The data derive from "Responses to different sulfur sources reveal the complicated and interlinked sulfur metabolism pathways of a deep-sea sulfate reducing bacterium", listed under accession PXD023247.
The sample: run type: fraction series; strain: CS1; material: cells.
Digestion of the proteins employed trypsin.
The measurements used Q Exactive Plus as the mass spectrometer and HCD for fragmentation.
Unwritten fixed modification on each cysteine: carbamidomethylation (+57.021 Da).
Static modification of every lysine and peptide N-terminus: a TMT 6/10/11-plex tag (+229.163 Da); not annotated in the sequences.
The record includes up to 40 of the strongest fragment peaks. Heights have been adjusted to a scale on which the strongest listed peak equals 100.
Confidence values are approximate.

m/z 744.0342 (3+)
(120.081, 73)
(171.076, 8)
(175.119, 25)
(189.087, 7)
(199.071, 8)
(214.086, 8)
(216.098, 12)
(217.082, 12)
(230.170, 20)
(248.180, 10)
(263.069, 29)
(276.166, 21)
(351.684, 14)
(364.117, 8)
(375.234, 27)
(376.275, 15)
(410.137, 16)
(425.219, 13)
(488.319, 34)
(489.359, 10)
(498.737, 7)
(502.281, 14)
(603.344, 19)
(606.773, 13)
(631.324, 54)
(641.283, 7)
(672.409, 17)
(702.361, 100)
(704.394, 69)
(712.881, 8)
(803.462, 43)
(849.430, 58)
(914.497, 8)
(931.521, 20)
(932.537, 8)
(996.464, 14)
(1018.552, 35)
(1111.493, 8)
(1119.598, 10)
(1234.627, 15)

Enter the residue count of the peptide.
Number of residues: 18.

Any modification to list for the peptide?
Modified: yes (oxidation on M7).

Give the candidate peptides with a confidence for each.
* SNAEAFM(ox)DTSQVTDIVTR, probability 99%

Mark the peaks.
m/z 702.361: b_5
m/z 120.081: immonium F
m/z 704.394: y_6
m/z 849.430: b_6
m/z 631.324: b_4
m/z 803.462: y_7
m/z 1018.552: y_9
m/z 488.319: y_4
m/z 263.069: internal-M(ox)D
m/z 375.234: y_3
m/z 175.119: y_1
m/z 276.166: y_2
m/z 931.521: y_8
m/z 230.170: intact tag
m/z 603.344: y_5
m/z 410.137: internal-FM(ox)D
m/z 1234.627: y_11
m/z 996.464: b_7
m/z 502.281: b_3
m/z 216.098: internal-SQ
m/z 217.082: internal-DT
m/z 1119.598: y_10
m/z 171.076: internal-TS-H2O
m/z 914.497: y_8-NH3
m/z 199.071: internal-DT-H2O
m/z 1111.493: b_8
m/z 364.117: internal-M(ox)DT
m/z 189.087: internal-TS

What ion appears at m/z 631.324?
The ion b_4 gives the peak at m/z 631.324; it corresponds to the first 4 residues (SNAE), charge 1+.

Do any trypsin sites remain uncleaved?
There are none.

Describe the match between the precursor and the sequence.
Calc. m/z 744.0335, error +1.0 ppm.